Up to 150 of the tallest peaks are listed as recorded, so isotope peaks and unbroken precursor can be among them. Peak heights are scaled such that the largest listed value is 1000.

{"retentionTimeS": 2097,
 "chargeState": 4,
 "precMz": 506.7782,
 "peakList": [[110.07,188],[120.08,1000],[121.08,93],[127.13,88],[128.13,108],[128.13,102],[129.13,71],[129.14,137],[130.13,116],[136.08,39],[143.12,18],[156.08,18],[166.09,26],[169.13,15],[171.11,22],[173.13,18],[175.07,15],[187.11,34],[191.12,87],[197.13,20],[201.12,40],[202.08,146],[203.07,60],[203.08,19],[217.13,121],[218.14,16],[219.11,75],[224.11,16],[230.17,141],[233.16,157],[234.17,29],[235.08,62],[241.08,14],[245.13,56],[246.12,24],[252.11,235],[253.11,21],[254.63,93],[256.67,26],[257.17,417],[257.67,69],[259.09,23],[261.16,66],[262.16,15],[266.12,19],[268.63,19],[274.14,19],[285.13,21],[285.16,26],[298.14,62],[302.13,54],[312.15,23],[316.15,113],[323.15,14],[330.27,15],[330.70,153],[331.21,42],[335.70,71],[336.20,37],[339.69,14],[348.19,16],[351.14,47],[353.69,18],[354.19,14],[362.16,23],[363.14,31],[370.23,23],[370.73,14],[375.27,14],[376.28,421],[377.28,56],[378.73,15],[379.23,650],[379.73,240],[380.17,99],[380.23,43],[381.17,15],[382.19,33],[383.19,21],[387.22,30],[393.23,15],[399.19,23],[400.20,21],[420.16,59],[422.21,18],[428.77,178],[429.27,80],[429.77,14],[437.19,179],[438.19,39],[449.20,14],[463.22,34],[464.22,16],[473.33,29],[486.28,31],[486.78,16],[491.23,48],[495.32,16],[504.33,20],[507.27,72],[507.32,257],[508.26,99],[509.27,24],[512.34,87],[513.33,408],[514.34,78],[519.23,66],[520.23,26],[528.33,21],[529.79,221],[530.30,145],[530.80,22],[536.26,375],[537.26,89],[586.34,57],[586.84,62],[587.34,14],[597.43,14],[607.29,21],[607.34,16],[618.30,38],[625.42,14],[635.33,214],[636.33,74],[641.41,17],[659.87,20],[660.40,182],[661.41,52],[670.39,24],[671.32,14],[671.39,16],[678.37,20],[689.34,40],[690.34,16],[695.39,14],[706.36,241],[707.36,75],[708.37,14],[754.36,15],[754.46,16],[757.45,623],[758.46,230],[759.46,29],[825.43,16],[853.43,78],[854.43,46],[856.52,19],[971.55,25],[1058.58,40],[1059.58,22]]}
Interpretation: NHQGVVAFISDVPFHK[TMT6plex], probability 0.99
Modifications: a TMT 6/10/11-plex tag on K16 | Chemical formula: C91[13C]4H143N24[15N]O24 | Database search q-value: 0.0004 | Precursor neutral mass: 2023.084 Da | Residues the ladder does not order: N1-H2
Annotated peaks:
- 376.28: y_1+ +K[TMT6plex]
- 513.33: y_2+ +H
- 257.17: y_2++
- 660.40: y_3+ +F
- 330.70: y_3++
- 757.45: y_4+ +P
- 379.23: y_4++
- 856.52: y_5+ +V
- 428.77: y_5++
- 971.55: y_6+ +D
- 486.28: y_6++
- 1058.58: y_7+ +S
- 529.79: y_7++
- 586.34: y_8++ +I
- 659.87: y_9++ +F
- 695.39: y_10++ +A
- 252.11: b_2+ +NH
- 380.17: b_3+ +Q
- 437.19: b_4+ +G
- 536.26: b_5+ +V
- 268.63: b_5++
- 635.33: b_6+ +V
- 706.36: b_7+ +A
- 353.69: b_7++
- 853.43: b_8+ +F
- 495.32: y_2-H2O+
- 235.08: b_2-NH3+
- 362.16: b_3-H2O+
- 363.14: b_3-NH3+
- 420.16: b_4-NH3+
- 519.23: b_5-NH3+
- 618.30: b_6-NH3+
- 689.34: b_7-NH3+
- 224.11: a_2+
- 508.26: a_5+
- 678.37: a_7+
- 825.43: a_8+
- 143.12: int(VA-CO)
- 169.13: int(VP-CO)
- 171.11: int(VA)
- 173.13: int(IS-CO)
- 175.07: int(SD-CO)
- 191.12: int(AF-CO)
- 197.13: int(VP)
- 201.12: int(IS)
- 203.07: int(SD)
- 217.13: int(PF-CO)
- 219.11: int(AF)
- 233.16: int(FI-CO)
- 245.13: int(PF)
- 261.16: int(FI)
- 266.12: int(HQ)
- 285.13: int(FH)
- 285.16: int(QGV)
- 298.14: int(ISD-H2O)
- 302.13: int(SDV)
- 312.15: int(DVP)
- 316.15: int(ISD)
- 323.15: int(HQG)
- 348.19: int(FIS)
- 382.19: int(PFH)
- 399.19: int(SDVP)
- 422.21: int(HQGV)
- 463.22: int(FISD)
- 110.07: H immonium
- 120.08: F immonium
- 230.17: whole tag
- 127.13: tag reporter
- 128.13: tag reporter
- 128.13: tag reporter
- 129.13: tag reporter
- 129.14: tag reporter
- 130.13: tag reporter
- 121.08: F immonium iso1
- 218.14: int(PF-CO) iso1
- 234.17: int(FI-CO) iso1
- 253.11: b_2+ iso1
- 257.67: y_2++ iso1
- 262.16: int(FI) iso1
- 331.21: y_3++ iso1
- 354.19: b_7++ iso1
- 377.28: y_1+ iso1
- 379.73: y_4++ iso1
- 380.23: y_4++ iso2
- 381.17: b_3+ iso1
- 429.27: y_5++ iso1
- 429.77: y_5++ iso2
- 438.19: b_4+ iso1
- 464.22: int(FISD) iso1
- 486.78: y_6++ iso1
- 509.27: a_5+ iso1
- 514.34: y_2+ iso1
- 520.23: b_5-NH3+ iso1
- 530.30: y_7++ iso1
- 530.80: y_7++ iso2
- 537.26: b_5+ iso1
- 586.84: y_8++ iso1
- 587.34: y_8++ iso2
- 636.33: b_6+ iso1
- 661.41: y_3+ iso1
- 690.34: b_7-NH3+ iso1
- 707.36: b_7+ iso1
- 708.37: b_7+ iso2
- 758.46: y_4+ iso1
- 759.46: y_4+ iso2
- 854.43: b_8+ iso1
- 1059.58: y_7+ iso1

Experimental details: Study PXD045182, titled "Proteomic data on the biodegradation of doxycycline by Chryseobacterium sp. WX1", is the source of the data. The sample comes from Chryseobacterium sp. P567. Conditions of this sample: strain: WX1; material: cells; time: 24 h; medium: doxycycline degradation medium. Proteins were cut into peptides with trypsin. Instrument = Orbitrap Exploris 480; fragmentation = HCD.